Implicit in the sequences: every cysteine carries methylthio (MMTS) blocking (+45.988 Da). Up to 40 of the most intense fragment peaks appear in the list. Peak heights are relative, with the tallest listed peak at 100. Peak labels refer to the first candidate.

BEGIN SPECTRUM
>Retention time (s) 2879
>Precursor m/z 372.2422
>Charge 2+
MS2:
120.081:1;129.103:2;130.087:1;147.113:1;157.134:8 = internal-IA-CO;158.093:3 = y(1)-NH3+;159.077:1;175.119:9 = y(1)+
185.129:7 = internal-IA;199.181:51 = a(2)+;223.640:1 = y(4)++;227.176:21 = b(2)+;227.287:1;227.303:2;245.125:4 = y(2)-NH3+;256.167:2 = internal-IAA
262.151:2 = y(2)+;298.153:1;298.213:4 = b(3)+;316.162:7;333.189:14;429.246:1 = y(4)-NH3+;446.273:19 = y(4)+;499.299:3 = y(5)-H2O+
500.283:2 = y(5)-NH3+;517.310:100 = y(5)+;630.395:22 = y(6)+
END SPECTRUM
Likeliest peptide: LIAALSR
Estimated probability: 0.85
Alternative assignments: LIALASR 0.05
Chemical formula: C33H62N10O9 | Theoretical neutral mass: 742.4701 Da | Matched intensity: 89% | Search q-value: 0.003

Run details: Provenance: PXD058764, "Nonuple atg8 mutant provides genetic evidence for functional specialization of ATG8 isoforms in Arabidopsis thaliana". Organism(s): Arabidopsis thaliana. Conditions of this sample: strain: Col-0; material: seedlings, 7-day-old; extract: streptavidin pull-down of biotinylated proteins, on-bead trypsin digest. The digestion used trypsin. The fragmentation method was HCD, and the measurements were made on Orbitrap Exploris 480.